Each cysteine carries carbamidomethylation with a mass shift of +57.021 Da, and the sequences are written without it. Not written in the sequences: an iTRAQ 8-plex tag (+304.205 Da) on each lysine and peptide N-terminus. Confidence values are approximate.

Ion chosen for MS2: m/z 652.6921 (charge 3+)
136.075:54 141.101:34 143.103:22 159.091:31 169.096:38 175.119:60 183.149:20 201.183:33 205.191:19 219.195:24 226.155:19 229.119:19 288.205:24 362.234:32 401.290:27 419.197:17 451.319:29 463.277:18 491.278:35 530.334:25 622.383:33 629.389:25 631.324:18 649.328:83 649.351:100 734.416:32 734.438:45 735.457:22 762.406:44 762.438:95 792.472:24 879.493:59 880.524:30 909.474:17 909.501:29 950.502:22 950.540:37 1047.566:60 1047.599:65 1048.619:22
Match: GETGLFPASYVEIIR
How sure: almost certain
Calculated mass: 1955.0671 Da | Error: -6.4 ppm | Share of listed intensity explained: 59% | Neutral mass: 1955.054 Da
Fragment assignments: immonium Y at 136.08 | PA internal at 169.10 | y1 at 175.12 | VE internal at 229.12 | y2 at 288.21 | b1 at 362.23 | y3 at 401.29 | PASY internal at 419.20 | a2 at 463.28 | b2 at 491.28 | y4 at 530.33 | y5 at 629.39 | b4-18 at 631.32 | b4 at 649.35 | a5 at 734.44 | b5 at 762.44 | y6 at 792.47 | y7 at 879.49 | b6 at 909.50 | y8 at 950.54 | y9 at 1047.60

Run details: The sample was obtained from Felis catus. Proteolytic enzyme: trypsin. MS instrument: TripleTOF 5600.